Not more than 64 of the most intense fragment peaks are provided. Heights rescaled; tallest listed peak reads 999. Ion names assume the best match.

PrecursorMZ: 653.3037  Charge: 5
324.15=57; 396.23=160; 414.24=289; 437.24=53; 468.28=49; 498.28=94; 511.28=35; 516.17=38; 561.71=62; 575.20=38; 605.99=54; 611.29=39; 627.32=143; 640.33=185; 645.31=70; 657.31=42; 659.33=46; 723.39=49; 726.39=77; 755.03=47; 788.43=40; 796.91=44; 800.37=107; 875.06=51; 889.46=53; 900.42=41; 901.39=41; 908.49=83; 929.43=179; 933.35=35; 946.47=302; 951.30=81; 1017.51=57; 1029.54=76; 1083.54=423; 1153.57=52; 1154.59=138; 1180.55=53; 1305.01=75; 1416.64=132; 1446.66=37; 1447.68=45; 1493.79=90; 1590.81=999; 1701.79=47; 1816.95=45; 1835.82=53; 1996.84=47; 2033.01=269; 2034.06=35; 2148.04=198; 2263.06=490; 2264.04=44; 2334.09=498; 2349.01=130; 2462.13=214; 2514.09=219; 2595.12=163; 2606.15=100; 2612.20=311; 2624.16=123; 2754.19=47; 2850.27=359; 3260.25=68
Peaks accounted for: 498.28 y4, 627.32 y5, 726.39 y6, 889.46 y7, 946.47 y8, 1083.54 y9, 1590.81 y14, 908.49 y16++, 605.99 y16+++, 659.33 y17+++, 2033.01 y18, 2148.04 y19, 2263.06 y20, 755.03 y20+++, 2334.09 y21, 875.06 y23+++, 414.24 b4, 511.28 b5, 640.33 b6, 800.37 b7, 929.43 y8-NH3, 2606.15 y23-NH3, 1416.64 y25-NH3++, 396.23 b4-H2O, 437.24 PPEI internal, 468.28 KLPE internal
Sequences that fit:
#1 GDKLPEC[Carbamidomethyl]EADDGC[Carbamidomethyl]PKPPEIAHGYVEHSVR [99%]
Matched intensity: 61%; Protein: Haptoglobin (HP, P00738); Organism: Homo sapiens

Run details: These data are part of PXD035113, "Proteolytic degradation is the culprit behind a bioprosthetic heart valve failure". This one is from Homo sapiens. Digestion was done with trypsin. MS used: maXis.